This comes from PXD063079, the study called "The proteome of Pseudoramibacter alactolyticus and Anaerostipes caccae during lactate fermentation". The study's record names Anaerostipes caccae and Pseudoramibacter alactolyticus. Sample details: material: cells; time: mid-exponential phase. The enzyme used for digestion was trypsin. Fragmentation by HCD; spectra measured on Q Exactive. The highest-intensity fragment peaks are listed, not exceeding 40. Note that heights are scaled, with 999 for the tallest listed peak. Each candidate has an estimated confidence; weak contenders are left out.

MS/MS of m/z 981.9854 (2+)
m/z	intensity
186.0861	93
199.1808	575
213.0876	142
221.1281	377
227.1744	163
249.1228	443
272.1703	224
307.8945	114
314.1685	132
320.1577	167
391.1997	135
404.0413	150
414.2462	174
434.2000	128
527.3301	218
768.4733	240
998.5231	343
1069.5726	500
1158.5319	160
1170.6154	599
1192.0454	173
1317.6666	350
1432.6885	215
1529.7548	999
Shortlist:
1. TFANPDFTADDAAVLAAPR, probability 99%
Monoisotopic mass: 1961.9483 Da
Cleavages seen: 12 of 18
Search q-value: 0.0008
Protein: Hydrogenase expression/formation protein HypE (hypE, E6MDY5)
Protein positions: 36-54
Neutral mass: 1961.956 Da
Ion assignments:
186.0861: int AN
213.0876: int PD
221.1281: a2
249.1228: b2
272.1703: y2
320.1577: b3
414.2462: y4
434.2000: b4
527.3301: y5
768.4733: y8
998.5231: y10
1069.5726: y11
1170.6154: y12
1317.6666: y13
1432.6885: y14
1529.7548: y15